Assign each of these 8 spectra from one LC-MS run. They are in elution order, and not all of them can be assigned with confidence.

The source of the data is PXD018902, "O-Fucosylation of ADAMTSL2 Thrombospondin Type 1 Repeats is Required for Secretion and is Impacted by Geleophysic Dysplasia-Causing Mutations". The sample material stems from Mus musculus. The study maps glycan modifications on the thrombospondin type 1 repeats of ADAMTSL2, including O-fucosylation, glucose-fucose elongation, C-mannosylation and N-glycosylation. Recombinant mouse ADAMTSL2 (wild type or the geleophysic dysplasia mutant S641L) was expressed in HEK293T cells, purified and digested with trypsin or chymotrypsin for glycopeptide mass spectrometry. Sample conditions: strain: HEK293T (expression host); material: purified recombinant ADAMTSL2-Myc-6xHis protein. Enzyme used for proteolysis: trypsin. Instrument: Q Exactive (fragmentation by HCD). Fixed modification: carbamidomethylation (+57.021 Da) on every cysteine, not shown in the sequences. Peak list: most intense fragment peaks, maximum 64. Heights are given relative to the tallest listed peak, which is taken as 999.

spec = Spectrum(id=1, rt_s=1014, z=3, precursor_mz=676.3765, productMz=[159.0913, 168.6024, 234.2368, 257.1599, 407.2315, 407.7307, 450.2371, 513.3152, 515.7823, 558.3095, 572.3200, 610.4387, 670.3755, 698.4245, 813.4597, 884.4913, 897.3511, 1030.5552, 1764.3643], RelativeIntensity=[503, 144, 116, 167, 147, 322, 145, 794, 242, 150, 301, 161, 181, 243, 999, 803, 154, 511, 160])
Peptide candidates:
#1 KRLVLCMELAN(deam)GKPQIR: moderate, 80%
Fragment ions: {"257.16": "y4^2", "407.23": "y7^2", "513.32": "y4", "515.78": "b8^2", "572.32": "b9^2", "610.44": "b5", "670.38": "precursor-H2O^3", "698.42": "y6", "813.46": "y7", "884.49": "y8", "1030.56": "b8"}

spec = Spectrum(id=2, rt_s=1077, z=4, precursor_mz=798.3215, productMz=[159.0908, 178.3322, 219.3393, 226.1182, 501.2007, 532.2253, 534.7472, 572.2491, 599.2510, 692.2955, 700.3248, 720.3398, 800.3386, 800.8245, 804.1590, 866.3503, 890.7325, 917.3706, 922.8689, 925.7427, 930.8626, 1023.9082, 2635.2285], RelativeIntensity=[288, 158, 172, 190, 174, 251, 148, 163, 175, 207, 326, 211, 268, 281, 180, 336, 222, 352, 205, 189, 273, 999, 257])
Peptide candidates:
#1 TCRNPACGPQ(deam)WEMSEWSECTAKCGER via the M+2 peak: weak, 55%
#2 TCRNPACGPQWEMSEWSECTAKCGER via the M+3 peak: very weak, 30%
A deamidated peptide is hard to tell from a heavier isotope of the unmodified one.
Source protein: ADAMTS-like protein 2 (Adamtsl2, Q7TSK7); Position in protein: 685-710
Fragment ions (top candidate): {"159.09": "imm. W", "532.23": "b4", "599.25": "y10^2", "692.30": "y11^2", "700.32": "b6", "720.34": "y6", "800.34": "y13^2", "917.37": "b8"}

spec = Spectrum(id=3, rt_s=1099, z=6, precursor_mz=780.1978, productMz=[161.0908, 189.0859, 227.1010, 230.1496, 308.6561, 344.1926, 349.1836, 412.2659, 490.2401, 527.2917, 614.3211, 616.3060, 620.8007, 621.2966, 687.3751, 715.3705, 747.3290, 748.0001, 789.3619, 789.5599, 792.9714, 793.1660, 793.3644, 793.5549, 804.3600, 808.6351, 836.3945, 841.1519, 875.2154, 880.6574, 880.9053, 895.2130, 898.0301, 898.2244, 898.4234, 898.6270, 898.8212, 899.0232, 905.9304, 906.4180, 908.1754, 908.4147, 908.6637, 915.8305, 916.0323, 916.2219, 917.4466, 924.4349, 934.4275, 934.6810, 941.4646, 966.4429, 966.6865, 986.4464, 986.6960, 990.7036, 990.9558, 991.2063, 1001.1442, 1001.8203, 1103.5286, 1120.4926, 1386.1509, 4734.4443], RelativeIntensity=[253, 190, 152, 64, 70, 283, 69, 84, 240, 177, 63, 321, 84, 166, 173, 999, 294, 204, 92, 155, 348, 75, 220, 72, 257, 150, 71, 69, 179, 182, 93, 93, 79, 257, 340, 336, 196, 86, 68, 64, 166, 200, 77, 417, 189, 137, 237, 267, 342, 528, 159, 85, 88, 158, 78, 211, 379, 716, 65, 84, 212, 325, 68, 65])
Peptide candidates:
#1 TSDGRVVPESQCQTETKPLAIHPCGDKNCPAHWLAQDWER via the M+2 peak: strong, 85%
Chemical formula: C198H305N61O65S3; Source protein: ADAMTS-like protein 2 (Adamtsl2, Q7TSK7); Position in protein: 772-811
Fragment ions: {"161.09": "a2", "189.09": "b2", "308.66": "b6^2", "349.18": "b7-H2O^2", "412.27": "GRVV internal", "490.24": "y3", "616.31": "b6", "620.80": "y9^2", "621.30": "y9^2+i", "687.38": "a7", "715.37": "b7", "747.33": "y18^3", "804.36": "y6", "905.93": "y14^2", "917.45": "y7", "924.43": "y23^3", "941.46": "b9", "1103.53": "y8", "1120.49": "y18^2", "1386.15": "y23^2"}

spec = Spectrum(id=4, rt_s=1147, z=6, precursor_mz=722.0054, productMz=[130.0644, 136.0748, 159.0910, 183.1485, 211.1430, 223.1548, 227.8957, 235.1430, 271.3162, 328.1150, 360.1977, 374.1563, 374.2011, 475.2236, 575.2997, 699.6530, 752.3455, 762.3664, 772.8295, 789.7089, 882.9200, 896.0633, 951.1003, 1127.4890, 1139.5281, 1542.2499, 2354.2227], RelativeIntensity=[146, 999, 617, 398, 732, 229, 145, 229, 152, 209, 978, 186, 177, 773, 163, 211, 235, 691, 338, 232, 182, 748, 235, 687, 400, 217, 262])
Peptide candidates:
#1 VYDGRAYQWKPLYPDDYVHISSKPCDLHCSTVDGQR via the M+1 peak: weak, 60%
Fragment ions: {"136.07": "imm. Y", "159.09": "imm. W", "183.15": "PL-CO internal", "211.14": "PL internal", "235.14": "a2", "328.12": "PDD internal", "360.20": "y3", "475.22": "y4", "699.65": "y18^3", "762.37": "y7", "772.83": "y13^2", "789.71": "b19^3", "896.06": "y23^3", "1139.53": "b9"}

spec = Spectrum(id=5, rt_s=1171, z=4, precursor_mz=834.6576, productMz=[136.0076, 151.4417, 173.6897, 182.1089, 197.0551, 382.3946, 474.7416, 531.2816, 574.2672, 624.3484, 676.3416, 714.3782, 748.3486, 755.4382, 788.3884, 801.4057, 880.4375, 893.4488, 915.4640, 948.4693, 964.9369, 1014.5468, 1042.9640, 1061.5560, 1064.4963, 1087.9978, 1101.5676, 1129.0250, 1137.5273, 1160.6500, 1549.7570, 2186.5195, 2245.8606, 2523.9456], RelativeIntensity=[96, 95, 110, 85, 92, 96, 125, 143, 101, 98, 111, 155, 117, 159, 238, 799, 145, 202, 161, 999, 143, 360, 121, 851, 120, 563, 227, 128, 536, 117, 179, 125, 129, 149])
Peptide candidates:
#1 LTDLRGVCVSGKCEPIGCDGVLFSTHTLDK via the M+1 peak: strong, 90%
Chemical formula: C141H232N40O47S3; Source protein: ADAMTS-like protein 2 (Adamtsl2, Q7TSK7); Position in protein: 173-202
Fragment ions: {"474.74": "y8^2", "531.28": "y9^2", "714.38": "y6", "755.44": "b7", "788.39": "b14^2", "801.41": "y7", "880.44": "y16^2", "893.45": "b16^2", "915.46": "b8", "948.47": "y8", "1014.55": "b9", "1061.56": "y9", "1088.00": "b20^2", "1101.57": "b10", "1129.03": "b21-NH3^2", "1137.53": "b21^2", "1160.65": "y10", "1549.76": "y14"}

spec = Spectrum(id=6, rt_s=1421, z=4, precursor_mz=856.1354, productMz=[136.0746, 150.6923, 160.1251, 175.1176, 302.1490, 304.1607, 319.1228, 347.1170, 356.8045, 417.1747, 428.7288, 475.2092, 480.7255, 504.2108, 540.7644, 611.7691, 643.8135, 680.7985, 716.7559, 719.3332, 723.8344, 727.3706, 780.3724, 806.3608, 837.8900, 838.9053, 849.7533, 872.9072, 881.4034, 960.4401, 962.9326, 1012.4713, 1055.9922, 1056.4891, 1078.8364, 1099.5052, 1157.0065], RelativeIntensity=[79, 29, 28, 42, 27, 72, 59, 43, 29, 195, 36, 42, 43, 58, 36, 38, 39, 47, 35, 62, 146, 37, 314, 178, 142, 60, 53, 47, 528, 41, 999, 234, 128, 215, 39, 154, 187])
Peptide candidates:
#1 CWKMLSPGFDSSVYSDLCEATEAVRPEER via the M+2 peak: very strong, 99%
Chemical formula: C146H223N39O50S3; Source protein: ADAMTS-like protein 2 (Adamtsl2, Q7TSK7); Position in protein: 655-683
Fragment ions: {"136.07": "imm. Y", "175.12": "y1", "302.15": "PGF internal", "304.16": "y2", "319.12": "a2", "347.12": "b2", "417.17": "PGFD internal", "428.73": "y7^2", "475.21": "b3", "480.73": "b8^2", "611.77": "b10^2", "643.81": "y11^2", "719.33": "b5", "723.83": "y12^2", "780.37": "y13^2", "806.36": "b6", "837.89": "y14^2", "881.40": "y15^2", "960.44": "b8", "962.93": "y16^2", "1012.47": "y17^2", "1055.99": "y18^2", "1056.49": "y18^2+i", "1099.51": "y19^2", "1157.01": "y20^2"}

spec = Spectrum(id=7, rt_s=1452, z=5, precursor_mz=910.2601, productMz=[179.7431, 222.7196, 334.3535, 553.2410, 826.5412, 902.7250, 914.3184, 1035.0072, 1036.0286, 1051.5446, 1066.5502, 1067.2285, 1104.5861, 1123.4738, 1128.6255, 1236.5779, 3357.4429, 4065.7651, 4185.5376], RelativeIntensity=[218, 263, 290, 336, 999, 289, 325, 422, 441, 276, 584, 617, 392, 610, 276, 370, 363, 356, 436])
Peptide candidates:
#1 ALDRCSEGSFLLTTFPRPVTVEPMDQLDDEEGLPEKLVIK via the M+2 peak: weak, 60%
Fragment ions: {"553.24": "b10-H2O^2", "826.54": "y7", "1035.01": "y18^2", "1123.47": "b10", "1236.58": "b11"}

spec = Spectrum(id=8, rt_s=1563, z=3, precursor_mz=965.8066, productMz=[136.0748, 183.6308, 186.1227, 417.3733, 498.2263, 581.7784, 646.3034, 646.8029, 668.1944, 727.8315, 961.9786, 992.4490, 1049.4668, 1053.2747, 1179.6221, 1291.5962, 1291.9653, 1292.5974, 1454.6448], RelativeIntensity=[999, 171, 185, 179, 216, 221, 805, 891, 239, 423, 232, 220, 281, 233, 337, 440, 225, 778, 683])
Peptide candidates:
#1 RPMDVYETGIEYIVAQGPTNQGLNVM: weak, 60%
Fragment ions: {"136.07": "imm. Y", "498.23": "PTNQG internal", "581.78": "b10^2", "646.30": "b11^2", "646.80": "b11^2+i", "727.83": "b12^2", "961.98": "b17^2", "992.45": "b8", "1049.47": "b9", "1291.60": "b11", "1454.64": "b12"}